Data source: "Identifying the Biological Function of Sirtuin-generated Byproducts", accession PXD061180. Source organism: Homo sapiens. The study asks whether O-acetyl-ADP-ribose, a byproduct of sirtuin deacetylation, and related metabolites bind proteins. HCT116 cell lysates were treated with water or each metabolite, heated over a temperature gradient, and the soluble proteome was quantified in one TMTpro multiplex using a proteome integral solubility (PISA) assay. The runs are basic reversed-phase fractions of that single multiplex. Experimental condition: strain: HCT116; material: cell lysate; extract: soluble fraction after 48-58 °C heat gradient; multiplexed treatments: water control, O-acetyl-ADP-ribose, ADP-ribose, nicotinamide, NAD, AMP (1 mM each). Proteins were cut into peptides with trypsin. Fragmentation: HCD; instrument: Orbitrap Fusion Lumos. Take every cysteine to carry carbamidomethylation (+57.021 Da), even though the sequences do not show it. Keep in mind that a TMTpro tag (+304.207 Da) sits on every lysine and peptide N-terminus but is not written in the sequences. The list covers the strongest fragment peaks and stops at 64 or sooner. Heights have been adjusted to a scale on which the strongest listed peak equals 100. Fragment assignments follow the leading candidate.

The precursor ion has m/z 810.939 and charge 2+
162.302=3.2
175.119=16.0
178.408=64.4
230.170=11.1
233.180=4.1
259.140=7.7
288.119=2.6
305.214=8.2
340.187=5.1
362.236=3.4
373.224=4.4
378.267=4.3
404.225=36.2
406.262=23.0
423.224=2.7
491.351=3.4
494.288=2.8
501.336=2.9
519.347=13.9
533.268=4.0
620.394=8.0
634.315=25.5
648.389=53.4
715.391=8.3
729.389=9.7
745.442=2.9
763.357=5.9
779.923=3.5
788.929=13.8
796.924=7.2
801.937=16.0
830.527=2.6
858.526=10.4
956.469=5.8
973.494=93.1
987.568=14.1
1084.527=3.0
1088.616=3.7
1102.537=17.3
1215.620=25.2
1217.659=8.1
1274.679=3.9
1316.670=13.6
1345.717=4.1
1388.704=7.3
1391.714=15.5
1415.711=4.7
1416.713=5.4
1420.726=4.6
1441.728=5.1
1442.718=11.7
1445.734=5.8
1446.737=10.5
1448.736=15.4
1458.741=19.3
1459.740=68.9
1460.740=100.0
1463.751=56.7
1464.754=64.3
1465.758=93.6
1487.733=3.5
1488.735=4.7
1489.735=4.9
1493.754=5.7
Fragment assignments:
| m/z | ion |
|---|---|
| 175.119 | y1 |
| 404.225 | y4 |
| 533.268 | y5 |
| 634.315 | y6 |
| 763.357 | y7 |
| 973.494 | y9 |
| 1102.537 | y10 |
| 1215.620 | y11 |
| 406.262 | b1 |
| 519.347 | b2 |
| 648.389 | b3 |
| 745.442 | b4 |
| 858.526 | b5 |
| 987.568 | b6 |
| 1088.616 | b7 |
| 1217.659 | b8 |
| 1274.679 | b9 |
| 1345.717 | b10 |
| 259.140 | y2-NH3 |
| 956.469 | y9-NH3 |
| 1084.527 | y10-H2O |
| 501.336 | b2-H2O |
| 378.267 | a1 |
| 491.351 | a2 |
| 620.394 | a3 |
| 830.527 | a5 |
| 801.937 | precursor-H2O^2 |
| 288.119 | int(TEG) |
| 340.187 | int(LEP) |
| 305.214 | cleaved tag |
First choice: TLEPLETEGATR (confidence 0.99)
Chemical formula: C63[13C]7H118N16[15N]2O25
Monoisotopic mass: 1619.8691 Da
Bonds covered: 11 of 11
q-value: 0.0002
Source protein: Histone deacetylase 7 (HDAC7, Q8WUI4)
Position in protein: 116-127
Protein's organism: Homo sapiens
Residues the ladder does not order: none